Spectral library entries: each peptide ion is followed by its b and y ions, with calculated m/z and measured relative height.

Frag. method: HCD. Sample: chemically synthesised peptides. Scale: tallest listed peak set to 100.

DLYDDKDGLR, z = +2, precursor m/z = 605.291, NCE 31
<peaks>
    (175.1190, 12) y1
    (229.1183, 32) b2
    (288.2030, 1) y2
    (294.6768, 3) y5++
    (345.2245, 44) y3
    (352.1903, 15) y6++
    (392.1816, 4) b3
    (409.7038, 18) y7++
    (460.2514, 21) y4
    (491.2354, 100) y8++
    (507.2086, 1) b4
    (547.7775, 29) y9++
    (588.3464, 31) y5
    (703.3734, 41) y6
    (818.4003, 81) y7
    (865.3574, 6) b7
    (981.4636, 81) y8
</peaks>

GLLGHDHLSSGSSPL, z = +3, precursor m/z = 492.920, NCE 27
<peaks>
    (132.1019, 3) y1
    (171.1128, 6) b2
    (229.1547, 100) y2
    (284.1969, 2) b3
    (316.1867, 3) y3
    (365.6852, 2) b7++
    (422.2272, 5) b8++
    (465.7432, 9) b9++
    (478.2773, 2) b5
    (509.2592, 6) b10++
    (537.7700, 20) b11++
    (581.2860, 28) b12++
    (593.3042, 5) b6
    (624.8020, 42) b13++
    (673.3284, 1) b14++
    (730.3631, 5) b7
    (843.4471, 6) b8
    (930.4792, 3) b9
    (1074.5327, 2) b11
</peaks>

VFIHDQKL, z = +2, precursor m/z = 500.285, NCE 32
<peaks>
    (132.1019, 12) y1
    (247.1441, 77) b2
    (260.1969, 18) y2
    (320.6743, 32) y5++
    (377.2163, 30) y6++
    (388.2554, 12) y3
    (450.7505, 29) y7++
    (497.2871, 10) b4
    (503.2824, 27) y4
    (612.3140, 37) b5
    (640.3413, 100) y5
    (740.3726, 20) b6
    (753.4254, 75) y6
    (900.4938, 20) y7
</peaks>

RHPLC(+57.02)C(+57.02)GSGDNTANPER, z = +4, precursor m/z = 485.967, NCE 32
<peaks>
    (175.1190, 22) y1
    (201.1108, 15) y3++
    (252.6557, 4) b4++
    (258.1323, 2) y4++
    (294.1673, 49) b2
    (304.1616, 6) y2
    (332.6710, 9) b5++
    (391.2201, 3) b3
    (401.2143, 67) y3
    (412.6863, 4) b6++
    (441.1971, 10) b7++
    (452.5242, 7) b12+++
    (484.7131, 10) b8++
    (504.3041, 24) b4
    (513.2238, 7) b9++
    (515.2573, 100) y4
    (570.7373, 36) b10++
    (586.2944, 43) y5
    (627.7588, 26) b11++
    (664.3348, 12) b5
    (678.2826, 5) b12++
    (687.3420, 6) y6
    (713.8011, 1) b13++
    (801.3849, 1) y7
    (824.3654, 4) b6
    (881.3869, 4) b7
    (968.4189, 3) b8
    (1025.4404, 2) b9
    (1140.4673, 5) b10
</peaks>

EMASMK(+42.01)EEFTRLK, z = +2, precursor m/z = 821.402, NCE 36
<peaks>
    (147.1128, 7) y1
    (260.1969, 6) y2
    (261.0904, 47) b2
    (332.1275, 13) b3
    (416.2980, 7) y3
    (517.3456, 24) y4
    (546.8060, 7) y8++
    (612.3263, 5) y9++
    (655.8423, 15) y10++
    (664.4141, 47) y5
    (691.3608, 5) y11++
    (793.4567, 63) y6
    (922.4993, 100) y7
    (1092.6047, 92) y8
    (1223.6453, 40) y9
    (1310.6772, 58) y10
    (1381.7144, 46) y11
</peaks>

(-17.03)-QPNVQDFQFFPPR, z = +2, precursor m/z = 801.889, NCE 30
<peaks>
    (175.1190, 26) y1
    (209.0921, 3) b2
    (272.1717, 8) y2
    (323.1350, 31) b3
    (369.2245, 100) y3
    (422.2034, 30) b4
    (516.2929, 12) y4
    (550.2620, 11) b5
    (663.3613, 11) y5
    (665.2889, 16) b6
    (791.4199, 13) y6
    (812.3574, 5) b7
    (938.4883, 12) y7
    (1053.5153, 18) y8
    (1087.4844, 18) b9
    (1181.5739, 28) y9
</peaks>

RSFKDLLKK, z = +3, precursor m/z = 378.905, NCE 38
<peaks>
    (147.1128, 50) y1
    (244.1404, 80) b2
    (251.1916, 3) y4++
    (260.1555, 1) b4++
    (275.2078, 57) y2
    (317.6690, 39) b5++
    (374.2110, 7) b6++
    (388.2918, 27) y3
    (391.2088, 76) b3
    (501.3759, 9) y4
    (519.3038, 34) b4
    (634.3307, 100) b5
    (744.4978, 1) y6
    (747.4148, 12) b6
    (860.4988, 3) b7
</peaks>

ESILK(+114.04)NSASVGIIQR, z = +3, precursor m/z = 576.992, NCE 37
<peaks>
    (175.1190, 18) y1
    (217.0819, 7) b2
    (303.1775, 10) y2
    (330.1660, 6) b3
    (416.2616, 25) y3
    (443.2500, 2) b4
    (529.3456, 11) y4
    (586.3671, 100) y5
    (685.4355, 23) y6
    (772.4676, 54) y7
    (843.5047, 12) y8
    (930.5367, 11) y9
    (1044.5796, 13) y10
</peaks>

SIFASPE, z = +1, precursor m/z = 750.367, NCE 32
<peaks>
    (148.0604, 2) y1
    (201.1234, 25) b2
    (245.1132, 100) y2
    (332.1452, 28) y3
    (348.1918, 35) b3
    (419.2289, 14) b4
    (506.2609, 4) b5
</peaks>

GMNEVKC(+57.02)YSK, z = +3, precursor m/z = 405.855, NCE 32
<peaks>
    (147.1128, 100) y1
    (189.0692, 14) b2
    (199.1077, 14) y3++
    (234.1448, 46) y2
    (343.1705, 30) y5++
    (392.7047, 19) y6++
    (397.2082, 34) y3
    (457.2260, 8) y7++
    (514.2475, 59) y8++
    (557.2388, 86) y4
    (685.3338, 77) y5
    (784.4022, 56) y6
    (913.4448, 13) y7
</peaks>

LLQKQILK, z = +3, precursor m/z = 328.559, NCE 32
<peaks>
    (147.1128, 100) y1
    (227.1754, 11) b2
    (260.1969, 64) y2
    (355.2340, 12) b3
    (373.2809, 28) y3
    (483.3289, 27) b4
    (501.3395, 26) y4
    (611.3875, 14) b5
    (629.4344, 41) y5
    (757.4930, 17) y6
</peaks>

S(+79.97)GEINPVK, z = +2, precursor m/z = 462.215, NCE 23
<peaks>
    (147.1128, 30) y1
    (225.0271, 6) b2
    (246.1812, 6) y2
    (343.2340, 40) y3
    (350.2054, 3) y6++
    (354.0697, 28) b3
    (457.2769, 37) y4
    (570.3610, 100) y5
    (581.1967, 4) b5
    (699.4036, 13) y6
    (756.4250, 18) y7
</peaks>

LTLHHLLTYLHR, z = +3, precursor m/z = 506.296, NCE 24
<peaks>
    (175.1190, 10) y1
    (213.1346, 2) y3++
    (215.1390, 25) b2
    (294.6663, 13) y4++
    (312.1779, 23) y2
    (345.1901, 19) y5++
    (358.2161, 32) b6++
    (401.7321, 11) y6++
    (414.7581, 48) b7++
    (425.2619, 31) y3
    (458.2742, 7) y7++
    (465.2820, 22) b4
    (526.8036, 29) y8++
    (546.8137, 9) b9++
    (588.3253, 45) y4
    (595.3331, 50) y9++
    (602.3409, 25) b5
    (603.3557, 11) b10++
    (651.8751, 94) y10++
    (689.3729, 100) y5
    (702.3989, 92) y11++
    (715.4250, 29) b6
    (802.4570, 27) y6
    (828.5090, 7) b7
    (915.5411, 11) y7
    (929.5567, 3) b8
    (1052.6000, 10) y8
</peaks>